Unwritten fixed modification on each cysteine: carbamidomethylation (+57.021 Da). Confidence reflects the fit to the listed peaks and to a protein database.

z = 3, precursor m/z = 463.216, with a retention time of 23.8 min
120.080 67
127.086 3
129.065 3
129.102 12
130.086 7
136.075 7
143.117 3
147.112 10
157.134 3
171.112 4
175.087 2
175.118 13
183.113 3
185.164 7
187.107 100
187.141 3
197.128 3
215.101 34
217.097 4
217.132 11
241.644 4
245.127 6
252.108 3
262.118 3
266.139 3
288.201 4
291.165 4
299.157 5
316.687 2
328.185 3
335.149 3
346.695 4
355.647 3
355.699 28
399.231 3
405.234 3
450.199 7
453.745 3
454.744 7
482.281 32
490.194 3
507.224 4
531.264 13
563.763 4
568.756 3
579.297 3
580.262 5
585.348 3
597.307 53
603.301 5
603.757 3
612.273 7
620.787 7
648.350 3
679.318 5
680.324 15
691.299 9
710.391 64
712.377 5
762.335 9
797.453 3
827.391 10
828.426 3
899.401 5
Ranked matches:
#1 FNLNHACPVCR, very high, 99%
Mods: only the fixed ones
Elemental formula: C58H90N20O16S2
Theoretical neutral mass: 1386.6285 Da
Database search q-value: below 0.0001
Peak identities: y1 175.118, y2 335.149, y4 531.264, y4++ 266.139, y5 691.299, y6 762.335, y7 899.401, y7++ 450.199, y8++ 507.224, y9++ 563.763, y10++ 620.787, b2 262.118, y10-NH3++ 612.273, Imm-F 120.080

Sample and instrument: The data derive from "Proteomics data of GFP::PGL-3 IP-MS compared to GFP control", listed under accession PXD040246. This sample is of Caenorhabditis elegans origin. Sample details: material: embryos; treatment: heat stress (26 °C); extract: GFP-Trap immunoprecipitation. Proteins were digested with trypsin. Recorded with HCD fragmentation (instrument: Orbitrap Exploris 480).